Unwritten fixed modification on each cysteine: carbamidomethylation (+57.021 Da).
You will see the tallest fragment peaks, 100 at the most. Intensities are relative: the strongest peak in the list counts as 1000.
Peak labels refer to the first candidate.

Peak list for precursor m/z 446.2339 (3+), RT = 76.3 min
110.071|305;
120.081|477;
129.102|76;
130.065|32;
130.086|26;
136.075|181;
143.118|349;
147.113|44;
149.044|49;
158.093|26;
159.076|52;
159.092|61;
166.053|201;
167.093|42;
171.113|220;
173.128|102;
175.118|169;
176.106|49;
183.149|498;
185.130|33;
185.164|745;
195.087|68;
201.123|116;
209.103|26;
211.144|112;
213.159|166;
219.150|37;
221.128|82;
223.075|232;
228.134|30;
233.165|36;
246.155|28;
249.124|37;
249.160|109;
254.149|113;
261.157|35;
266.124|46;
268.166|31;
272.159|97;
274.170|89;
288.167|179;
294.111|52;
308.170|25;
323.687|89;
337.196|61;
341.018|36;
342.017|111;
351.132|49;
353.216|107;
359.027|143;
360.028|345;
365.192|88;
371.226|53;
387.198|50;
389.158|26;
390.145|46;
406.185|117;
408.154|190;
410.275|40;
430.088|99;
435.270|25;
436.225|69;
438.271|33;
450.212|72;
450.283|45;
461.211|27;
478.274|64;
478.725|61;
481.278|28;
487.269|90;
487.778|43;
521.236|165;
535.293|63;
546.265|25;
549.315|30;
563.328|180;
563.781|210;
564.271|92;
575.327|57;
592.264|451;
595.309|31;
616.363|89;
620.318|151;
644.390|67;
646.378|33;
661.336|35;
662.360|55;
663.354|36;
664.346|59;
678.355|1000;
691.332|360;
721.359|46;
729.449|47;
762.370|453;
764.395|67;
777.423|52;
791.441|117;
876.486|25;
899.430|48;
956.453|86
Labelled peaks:
175.118: y1 +R
387.198: y3 +PD
662.360: y5 +FK
876.486: y7 +LT
487.269: y8 2+ +P
595.309: y10 2+ +TD
249.124: b2 +FT
461.211: b4 +DP
158.093: y1-NH3
478.274: y8-H2O 2+
221.128: a2
120.081: immonium F
Shortlist:
#1 FTDPLTFKPDR | 0.90
Chemical formula: C62H93N15O18 | Calculated monoisotopic mass: 1335.6823 Da | Matched intensity: 10% | Observed mass: 1335.680 Da
Likely interfering peptide: AVTVLGGAGM(+15.99) [z=2] - y1 166.053, b2 171.113, y2 223.075, b3 272.159, y3 294.111, y4 351.132, b4 371.226, y5 408.154, y6 521.236

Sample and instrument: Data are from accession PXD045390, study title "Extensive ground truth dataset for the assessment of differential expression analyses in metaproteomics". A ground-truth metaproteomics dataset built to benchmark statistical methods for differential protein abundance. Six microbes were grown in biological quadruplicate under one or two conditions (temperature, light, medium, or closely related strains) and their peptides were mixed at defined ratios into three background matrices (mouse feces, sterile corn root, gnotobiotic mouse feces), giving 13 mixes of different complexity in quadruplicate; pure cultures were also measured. The digest was prepared with trypsin. For these measurements the instrument was Orbitrap Exploris 480 and fragmentation was done by HCD.